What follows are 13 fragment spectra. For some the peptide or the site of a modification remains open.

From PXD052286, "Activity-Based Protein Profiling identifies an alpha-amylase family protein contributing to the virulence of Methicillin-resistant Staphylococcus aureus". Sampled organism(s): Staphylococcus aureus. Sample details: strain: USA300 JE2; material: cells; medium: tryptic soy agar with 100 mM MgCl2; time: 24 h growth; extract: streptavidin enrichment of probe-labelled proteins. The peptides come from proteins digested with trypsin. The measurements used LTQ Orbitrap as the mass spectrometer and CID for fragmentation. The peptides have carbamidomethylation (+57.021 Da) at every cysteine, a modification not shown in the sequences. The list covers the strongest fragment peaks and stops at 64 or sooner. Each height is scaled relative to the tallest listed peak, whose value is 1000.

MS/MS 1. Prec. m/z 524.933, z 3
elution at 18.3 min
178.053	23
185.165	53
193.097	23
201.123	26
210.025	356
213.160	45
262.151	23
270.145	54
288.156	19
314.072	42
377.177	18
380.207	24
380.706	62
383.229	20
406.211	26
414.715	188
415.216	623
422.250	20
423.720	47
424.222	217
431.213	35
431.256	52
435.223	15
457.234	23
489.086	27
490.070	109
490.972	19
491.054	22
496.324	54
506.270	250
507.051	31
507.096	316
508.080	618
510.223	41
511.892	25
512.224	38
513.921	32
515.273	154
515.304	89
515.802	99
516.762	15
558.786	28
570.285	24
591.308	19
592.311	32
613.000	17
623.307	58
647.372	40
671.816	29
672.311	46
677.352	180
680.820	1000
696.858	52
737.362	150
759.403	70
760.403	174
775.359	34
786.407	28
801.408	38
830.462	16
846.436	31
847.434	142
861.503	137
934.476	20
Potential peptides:
1. VLDENKVDDQELR: fairly high
Neutral mass: 1571.777 Da
Peak assignments: 775.359 = y_6, 558.786 = y_9++ +NKV, 623.307 = y_10++ +E, 680.820 = y_11++ +D, 737.362 = y_12++ +L, 213.160 = b_2 +VL, 457.234 = b_4 +DE, 671.816 = y_11-H2O++, 672.311 = y_11-NH3++, 185.165 = a_2

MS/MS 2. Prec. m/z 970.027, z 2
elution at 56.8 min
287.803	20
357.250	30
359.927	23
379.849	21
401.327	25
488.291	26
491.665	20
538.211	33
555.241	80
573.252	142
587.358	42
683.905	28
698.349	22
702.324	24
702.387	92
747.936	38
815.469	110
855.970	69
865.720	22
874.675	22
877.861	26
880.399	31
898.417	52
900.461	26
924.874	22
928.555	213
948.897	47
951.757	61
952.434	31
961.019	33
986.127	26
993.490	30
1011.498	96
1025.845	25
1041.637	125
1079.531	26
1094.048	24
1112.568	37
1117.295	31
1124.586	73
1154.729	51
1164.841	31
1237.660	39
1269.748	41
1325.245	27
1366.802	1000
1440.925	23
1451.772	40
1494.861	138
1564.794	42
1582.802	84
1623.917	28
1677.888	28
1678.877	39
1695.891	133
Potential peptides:
1. VESEQPDLIILDVMLPK: high
Neutral mass: 1938.039 Da
Peak assignments: 357.250 = y_3 +LPK, 488.291 = y_4 +M, 587.358 = y_5 +V, 702.387 = y_6 +D, 815.469 = y_7 +L, 928.555 = y_8 +I, 1041.637 = y_9 +I, 1154.729 = y_10 +L, 1269.748 = y_11 +D, 1366.802 = y_12 +P, 683.905 = y_12++, 1494.861 = y_13 +Q, 747.936 = y_13++, 1623.917 = y_14 +E, 855.970 = y_15++ +S, 573.252 = b_5, 898.417 = b_8 +PDL, 1011.498 = b_9 +I, 1124.586 = b_10 +I, 1237.660 = b_11 +L, 1451.772 = b_13 +DV, 1582.802 = b_14 +M, 1695.891 = b_15 +L, 555.241 = b_5-H2O, 880.399 = b_8-H2O, 993.490 = b_9-H2O, 1564.794 = b_14-H2O, 1677.888 = b_15-H2O, 1678.877 = b_15-NH3, 961.019 = parent-H2O++

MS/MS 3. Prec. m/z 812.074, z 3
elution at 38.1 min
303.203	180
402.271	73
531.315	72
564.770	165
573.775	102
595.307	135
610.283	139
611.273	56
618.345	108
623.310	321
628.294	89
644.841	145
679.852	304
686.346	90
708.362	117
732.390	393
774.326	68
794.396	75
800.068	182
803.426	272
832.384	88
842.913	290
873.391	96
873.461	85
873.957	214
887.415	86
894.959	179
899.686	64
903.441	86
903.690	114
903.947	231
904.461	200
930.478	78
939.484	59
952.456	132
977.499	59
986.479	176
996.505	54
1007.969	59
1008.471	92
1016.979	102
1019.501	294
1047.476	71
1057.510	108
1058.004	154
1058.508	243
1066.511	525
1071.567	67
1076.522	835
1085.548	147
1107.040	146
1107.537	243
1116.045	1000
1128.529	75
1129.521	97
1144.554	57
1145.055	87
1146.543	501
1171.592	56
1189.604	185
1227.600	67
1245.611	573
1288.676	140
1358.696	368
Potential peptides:
1. EALENAGFNTVVIGDTANSEVVGK: high
Neutral mass: 2433.200 Da
Peak assignments: 303.203 = y_3 +VGK, 402.271 = y_4 +V, 531.315 = y_5 +E, 618.345 = y_6 +S, 732.390 = y_7 +N, 803.426 = y_8 +A, 1019.501 = y_10 +DT, 1076.522 = y_11 +G, 1189.604 = y_12 +I, 595.307 = y_12++, 1288.676 = y_13 +V, 644.841 = y_13++, 939.484 = y_19++, 996.505 = y_20++ +N, 628.294 = b_6, 832.384 = b_8 +GF, 1047.476 = b_10 +NT, 1146.543 = b_11 +V, 1245.611 = b_12 +V, 1358.696 = b_13 +I, 1058.508 = y_11-H2O, 1171.592 = y_12-H2O, 894.959 = y_18-H2O++, 930.478 = y_19-H2O++, 610.283 = b_6-H2O, 611.273 = b_6-NH3, 1128.529 = b_11-H2O, 1129.521 = b_11-NH3, 1227.600 = b_12-H2O

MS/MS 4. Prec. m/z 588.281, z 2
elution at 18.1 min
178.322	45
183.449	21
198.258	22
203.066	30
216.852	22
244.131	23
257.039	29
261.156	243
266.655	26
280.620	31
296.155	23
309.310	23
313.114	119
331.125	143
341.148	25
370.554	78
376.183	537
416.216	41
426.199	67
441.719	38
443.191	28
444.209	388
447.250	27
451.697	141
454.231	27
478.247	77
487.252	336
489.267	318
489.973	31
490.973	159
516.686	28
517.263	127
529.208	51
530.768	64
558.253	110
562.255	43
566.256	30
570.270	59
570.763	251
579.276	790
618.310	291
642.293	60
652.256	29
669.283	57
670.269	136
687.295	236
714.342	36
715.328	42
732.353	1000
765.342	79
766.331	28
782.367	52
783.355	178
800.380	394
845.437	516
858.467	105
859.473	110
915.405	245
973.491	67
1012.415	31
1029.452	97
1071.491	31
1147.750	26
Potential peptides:
1. DSQLNEIDNK: high
Neutral mass: 1174.547 Da
Peak assignments: 261.156 = y_2 +NK, 376.183 = y_3 +D, 489.267 = y_4 +I, 618.310 = y_5 +E, 732.353 = y_6 +N, 845.437 = y_7 +L, 973.491 = y_8 +Q, 487.252 = y_8++, 530.768 = y_9++ +S, 203.066 = b_2 +DS, 331.125 = b_3 +Q, 444.209 = b_4 +L, 558.253 = b_5 +N, 687.295 = b_6 +E, 800.380 = b_7 +I, 915.405 = b_8 +D, 1029.452 = b_9 +N, 244.131 = y_2-NH3, 714.342 = y_6-H2O, 715.328 = y_6-NH3, 478.247 = y_8-H2O++, 313.114 = b_3-H2O, 426.199 = b_4-H2O, 669.283 = b_6-H2O, 670.269 = b_6-NH3, 782.367 = b_7-H2O, 783.355 = b_7-NH3, 1012.415 = b_9-NH3, 416.216 = a_4, 579.276 = parent-H2O++

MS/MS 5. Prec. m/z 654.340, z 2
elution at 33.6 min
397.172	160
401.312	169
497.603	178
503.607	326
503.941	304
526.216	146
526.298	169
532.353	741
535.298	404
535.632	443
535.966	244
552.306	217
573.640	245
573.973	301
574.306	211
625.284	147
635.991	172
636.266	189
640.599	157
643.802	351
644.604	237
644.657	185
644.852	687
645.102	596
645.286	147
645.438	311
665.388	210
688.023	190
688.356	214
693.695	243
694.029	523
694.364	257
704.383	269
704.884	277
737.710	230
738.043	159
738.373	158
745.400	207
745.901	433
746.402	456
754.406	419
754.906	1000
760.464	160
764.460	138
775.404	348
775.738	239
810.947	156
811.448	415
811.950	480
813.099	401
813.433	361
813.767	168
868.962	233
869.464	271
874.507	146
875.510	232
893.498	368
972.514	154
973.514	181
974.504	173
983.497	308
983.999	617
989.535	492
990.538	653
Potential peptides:
1. EEGVEVLYLEK: fairly high
Neutral mass: 1306.665 Da
Peak assignments: 552.306 = y_4, 665.388 = y_5 +L, 764.460 = y_6 +V, 893.498 = y_7 +E, 397.172 = b_4-H2O, 526.216 = b_5-H2O, 625.284 = b_6-H2O, 738.373 = b_7-H2O

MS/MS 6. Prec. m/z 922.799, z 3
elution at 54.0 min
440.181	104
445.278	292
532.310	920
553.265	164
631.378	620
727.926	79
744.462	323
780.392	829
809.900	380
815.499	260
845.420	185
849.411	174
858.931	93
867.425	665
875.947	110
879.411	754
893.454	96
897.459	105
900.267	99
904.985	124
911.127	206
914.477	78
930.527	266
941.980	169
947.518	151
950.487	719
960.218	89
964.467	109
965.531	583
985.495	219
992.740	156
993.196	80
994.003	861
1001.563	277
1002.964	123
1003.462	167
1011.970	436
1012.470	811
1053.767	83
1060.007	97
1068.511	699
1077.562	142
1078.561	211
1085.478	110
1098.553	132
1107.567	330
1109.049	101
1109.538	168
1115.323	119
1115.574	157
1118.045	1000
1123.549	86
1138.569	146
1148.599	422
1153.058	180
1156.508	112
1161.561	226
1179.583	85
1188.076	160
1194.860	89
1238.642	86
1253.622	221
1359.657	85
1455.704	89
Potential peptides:
1. YEFIGGLSPLAGTTDDQADALVSALNK: high
Neutral mass: 2765.375 Da
Peak assignments: 445.278 = y_4, 532.310 = y_5 +S, 631.378 = y_6 +V, 744.462 = y_7 +L, 815.499 = y_8 +A, 930.527 = y_9 +D, 1001.563 = y_10 +A, 809.900 = y_16++, 845.420 = y_17++ +A, 950.487 = y_19++ +PL, 994.003 = y_20++ +S, 1107.567 = y_23++ +GGL, 440.181 = b_3 +YEF, 553.265 = b_4 +I, 780.392 = b_7 +GGL, 867.425 = b_8 +S, 1077.562 = b_10 +PL, 1148.599 = b_11 +A, 893.454 = y_18-NH3++, 941.980 = y_19-NH3++, 985.495 = y_20-NH3++, 1098.553 = y_23-H2O++, 849.411 = b_8-H2O

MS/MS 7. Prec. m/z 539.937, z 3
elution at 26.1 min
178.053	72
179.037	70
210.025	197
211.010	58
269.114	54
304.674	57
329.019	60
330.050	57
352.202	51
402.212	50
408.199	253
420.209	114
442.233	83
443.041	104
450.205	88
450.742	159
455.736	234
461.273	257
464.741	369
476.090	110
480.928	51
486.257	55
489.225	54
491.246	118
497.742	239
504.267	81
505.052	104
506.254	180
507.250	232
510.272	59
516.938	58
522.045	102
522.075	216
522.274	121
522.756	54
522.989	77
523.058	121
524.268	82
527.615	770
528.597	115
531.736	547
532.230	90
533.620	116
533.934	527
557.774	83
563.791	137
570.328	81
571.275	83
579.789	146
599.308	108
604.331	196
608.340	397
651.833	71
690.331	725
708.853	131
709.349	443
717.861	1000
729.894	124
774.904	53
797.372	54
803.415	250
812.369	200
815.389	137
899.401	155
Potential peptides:
1. DKEINNTIDAIEDK: fairly high
Neutral mass: 1616.789 Da
Peak assignments: 504.267 = y_4, 690.331 = y_6 +DA, 803.415 = y_7 +I, 402.212 = y_7++, 486.257 = b_4, 815.389 = b_7 +NNT, 408.199 = b_7++, 464.741 = b_8++ +I, 557.774 = b_10++ +DA, 797.372 = b_7-H2O, 455.736 = b_8-H2O++, 533.934 = parent-H2O+++

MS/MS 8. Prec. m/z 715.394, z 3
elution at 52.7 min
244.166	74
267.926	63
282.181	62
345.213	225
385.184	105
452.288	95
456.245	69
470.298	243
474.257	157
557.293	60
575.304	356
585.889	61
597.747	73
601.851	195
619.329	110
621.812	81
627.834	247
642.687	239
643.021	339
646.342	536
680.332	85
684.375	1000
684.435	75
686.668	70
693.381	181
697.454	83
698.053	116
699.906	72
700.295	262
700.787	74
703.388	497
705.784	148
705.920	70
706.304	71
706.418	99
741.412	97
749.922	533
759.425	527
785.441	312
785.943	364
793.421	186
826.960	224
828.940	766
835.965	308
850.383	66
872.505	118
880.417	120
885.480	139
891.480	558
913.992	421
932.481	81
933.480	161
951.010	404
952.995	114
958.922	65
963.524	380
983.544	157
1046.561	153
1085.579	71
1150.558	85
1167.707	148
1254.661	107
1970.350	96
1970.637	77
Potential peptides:
1. LSVGIADDLVTSTLLATETPK: fairly high
Neutral mass: 2143.160 Da
Peak assignments: 244.166 = y_2 +PK, 345.213 = y_3 +T, 474.257 = y_4 +E, 575.304 = y_5 +T, 646.342 = y_6 +A, 759.425 = y_7 +L, 872.505 = y_8 +L, 470.298 = b_5, 983.544 = b_10, 456.245 = y_4-H2O, 557.293 = y_5-H2O, 741.412 = y_7-H2O, 793.421 = y_15-H2O++, 828.940 = y_16-H2O++, 885.480 = y_17-H2O++, 913.992 = y_18-H2O++, 963.524 = y_19-H2O++, 282.181 = b_3-H2O, 452.288 = b_5-H2O, 1254.661 = b_13-H2O

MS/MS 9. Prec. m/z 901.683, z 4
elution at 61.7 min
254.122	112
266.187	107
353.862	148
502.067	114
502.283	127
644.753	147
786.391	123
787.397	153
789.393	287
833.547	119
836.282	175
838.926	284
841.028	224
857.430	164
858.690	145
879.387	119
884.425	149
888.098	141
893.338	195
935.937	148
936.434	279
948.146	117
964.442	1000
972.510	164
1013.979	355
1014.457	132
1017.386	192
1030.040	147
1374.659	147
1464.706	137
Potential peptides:
1. LMEATLEAITFDELVGIQDMGAAGLTSSSSEM(ox)AAK: low
Neutral mass: 3602.703 Da
Peak assignments: 1014.457 = y_10, 879.387 = y_18++, 935.937 = y_19++ +I, 964.442 = y_20++ +G, 1013.979 = y_21++ +V, 972.510 = b_9, 1464.706 = b_13, 936.434 = y_19++ iso1

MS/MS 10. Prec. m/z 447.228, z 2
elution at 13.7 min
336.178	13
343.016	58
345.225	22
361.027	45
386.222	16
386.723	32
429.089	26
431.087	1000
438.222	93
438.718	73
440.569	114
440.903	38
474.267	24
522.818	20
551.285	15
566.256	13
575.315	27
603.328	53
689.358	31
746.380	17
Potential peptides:
1. FGNTEAVR: high
Neutral mass: 892.441 Da
Peak assignments: 345.225 = y_3 +AVR, 474.267 = y_4 +E, 575.315 = y_5 +T, 689.358 = y_6 +N, 746.380 = y_7 +G, 336.178 = y_6-H2O++, 438.222 = parent-H2O++, 438.718 = parent-NH3++

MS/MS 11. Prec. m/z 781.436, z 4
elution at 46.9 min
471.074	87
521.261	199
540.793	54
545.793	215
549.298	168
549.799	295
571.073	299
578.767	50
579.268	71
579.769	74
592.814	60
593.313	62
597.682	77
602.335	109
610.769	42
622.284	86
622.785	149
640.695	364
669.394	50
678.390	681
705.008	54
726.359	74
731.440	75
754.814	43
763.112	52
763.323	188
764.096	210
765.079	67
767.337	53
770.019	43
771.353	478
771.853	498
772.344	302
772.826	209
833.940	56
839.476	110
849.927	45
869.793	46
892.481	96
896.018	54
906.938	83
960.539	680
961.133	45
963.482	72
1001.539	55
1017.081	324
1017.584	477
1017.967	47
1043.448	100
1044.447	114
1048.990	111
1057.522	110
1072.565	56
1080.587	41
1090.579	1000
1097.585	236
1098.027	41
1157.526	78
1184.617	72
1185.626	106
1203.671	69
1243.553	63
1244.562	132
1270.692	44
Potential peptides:
1. RPVHLHLPIDVAISEIEIPTPFEVTATK: low
Neutral mass: 3121.715 Da
Peak assignments: 892.481 = y_8, 1090.579 = y_10 +PT, 545.793 = y_10++, 1203.671 = y_11 +I, 602.335 = y_11++, 731.440 = b_13++, 839.476 = b_15++ +SE, 896.018 = b_16++ +I, 597.682 = b_16+++, 960.539 = b_17++ +E, 640.695 = b_17+++, 1017.081 = b_18++ +I, 678.390 = b_18+++, 1072.565 = y_10-H2O, 1017.584 = b_18++ iso1

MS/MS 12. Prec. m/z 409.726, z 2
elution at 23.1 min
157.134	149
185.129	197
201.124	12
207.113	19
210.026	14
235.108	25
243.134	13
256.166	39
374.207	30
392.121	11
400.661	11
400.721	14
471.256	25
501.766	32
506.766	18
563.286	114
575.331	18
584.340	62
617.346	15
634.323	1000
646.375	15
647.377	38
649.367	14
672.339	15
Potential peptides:
1. ALAGDLMK: high
Neutral mass: 817.437 Da
Peak assignments: 563.286 = y_5, 634.323 = y_6 +A, 374.207 = y_7++ +L, 185.129 = b_2 +AL, 256.166 = b_3 +A, 672.339 = b_7, 157.134 = a_2, 400.721 = parent-H2O++

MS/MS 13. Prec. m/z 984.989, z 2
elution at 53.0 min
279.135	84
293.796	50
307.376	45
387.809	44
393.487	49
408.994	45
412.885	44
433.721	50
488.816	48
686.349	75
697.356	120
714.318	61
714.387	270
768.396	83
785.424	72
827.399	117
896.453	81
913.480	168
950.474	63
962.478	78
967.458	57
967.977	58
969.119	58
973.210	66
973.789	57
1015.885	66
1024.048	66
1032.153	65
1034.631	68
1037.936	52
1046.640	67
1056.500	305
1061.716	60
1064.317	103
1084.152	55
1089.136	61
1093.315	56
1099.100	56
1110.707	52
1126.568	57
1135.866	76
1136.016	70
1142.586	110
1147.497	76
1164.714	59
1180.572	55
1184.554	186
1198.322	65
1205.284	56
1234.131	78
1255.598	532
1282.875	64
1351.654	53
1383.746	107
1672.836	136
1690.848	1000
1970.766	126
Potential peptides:
1. EMLNLIAQTQLQSGYPY: fairly high
Neutral mass: 1967.963 Da
Peak assignments: 279.135 = y_2 +PY, 714.318 = y_6, 827.399 = y_7 +L, 1056.500 = y_9 +TQ, 1184.554 = y_10 +Q, 1255.598 = y_11 +A, 714.387 = b_6, 785.424 = b_7 +A, 913.480 = b_8 +Q, 1142.586 = b_10 +TQ, 1383.746 = b_12 +LQ, 1690.848 = b_15 +SGY, 1351.654 = y_12-NH3, 697.356 = b_6-NH3, 768.396 = b_7-NH3, 896.453 = b_8-NH3, 1672.836 = b_15-H2O